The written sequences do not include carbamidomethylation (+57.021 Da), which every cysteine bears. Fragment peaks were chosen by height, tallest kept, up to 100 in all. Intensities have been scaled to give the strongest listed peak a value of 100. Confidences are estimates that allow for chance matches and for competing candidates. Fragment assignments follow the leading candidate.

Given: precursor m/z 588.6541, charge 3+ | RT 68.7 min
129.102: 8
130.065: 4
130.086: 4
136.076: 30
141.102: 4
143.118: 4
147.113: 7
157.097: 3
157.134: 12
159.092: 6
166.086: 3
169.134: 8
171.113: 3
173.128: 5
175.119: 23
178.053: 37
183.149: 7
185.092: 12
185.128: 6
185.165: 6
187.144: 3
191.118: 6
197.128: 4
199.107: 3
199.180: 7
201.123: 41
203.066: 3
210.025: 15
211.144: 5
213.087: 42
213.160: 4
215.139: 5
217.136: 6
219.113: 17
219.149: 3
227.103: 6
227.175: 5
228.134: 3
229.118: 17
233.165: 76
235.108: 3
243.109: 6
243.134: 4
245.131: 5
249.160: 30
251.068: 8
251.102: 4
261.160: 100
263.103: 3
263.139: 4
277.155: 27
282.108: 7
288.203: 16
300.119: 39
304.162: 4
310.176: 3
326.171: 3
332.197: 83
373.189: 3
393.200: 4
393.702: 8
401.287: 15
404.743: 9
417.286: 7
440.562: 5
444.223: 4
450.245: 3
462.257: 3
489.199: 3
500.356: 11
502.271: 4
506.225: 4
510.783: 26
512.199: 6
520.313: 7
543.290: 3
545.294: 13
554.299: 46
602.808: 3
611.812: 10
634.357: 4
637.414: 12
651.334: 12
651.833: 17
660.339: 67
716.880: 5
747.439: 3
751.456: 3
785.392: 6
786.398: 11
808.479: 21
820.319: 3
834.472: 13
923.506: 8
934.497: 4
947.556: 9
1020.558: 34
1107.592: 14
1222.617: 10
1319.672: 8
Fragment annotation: 175.119 -> y1; 288.203 -> y2; 401.287 -> y3; 500.356 -> y4; 637.414 -> y5; 751.456 -> y6; 808.479 -> y7; 404.743 -> y7(2+); 923.506 -> y8; 462.257 -> y8(2+); 1020.558 -> y9; 510.783 -> y9(2+); 1107.592 -> y10; 554.299 -> y10(2+); 1222.617 -> y11; 611.812 -> y11(2+); 1319.672 -> y12; 660.339 -> y12(2+); 716.880 -> y13(2+); 261.160 -> b2; 332.197 -> b3; 502.271 -> y9-NH3(2+); 545.294 -> y10-H2O(2+); 602.808 -> y11-H2O(2+); 651.334 -> y12-H2O(2+); 233.165 -> a2; 157.097 -> int(SP-CO); 157.134 -> int(AL-CO); 183.149 -> int(LP-CO); 185.092 -> int(SP); 185.128 -> int(AL); 185.165 -> int(VL-CO); 191.118 -> int(FA-CO); 199.180 -> int(LL-CO); 203.066 -> int(DS); 211.144 -> int(LP); 213.087 -> int(PD); 213.160 -> int(VL); 219.113 -> int(FA); 227.175 -> int(LL); 282.108 -> int(PDS-H2O); 300.119 -> int(PDS); 326.171 -> int(LPD); 512.199 -> int(PDSPD); 651.833 -> y12-H2O(2+)+i
Best match: IFALPDSPDGNHVLLR
Match probability: 99%
Precursor mass error: +2.2 ppm; Share of listed intensity explained: 66%; Bond coverage: 14 of 15; Measured neutral mass: 1762.940 Da; Order taken from the database: I1-F2

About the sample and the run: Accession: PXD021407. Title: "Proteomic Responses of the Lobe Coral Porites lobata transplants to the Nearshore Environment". Organism(s): Porites lobata. Recorded for this sample: material: coral fragment; extract: host S9 post-mitochondrial protein fraction, tryptic digest. Proteins were proteolysed with trypsin. How were the spectra acquired? On Q Exactive, using HCD.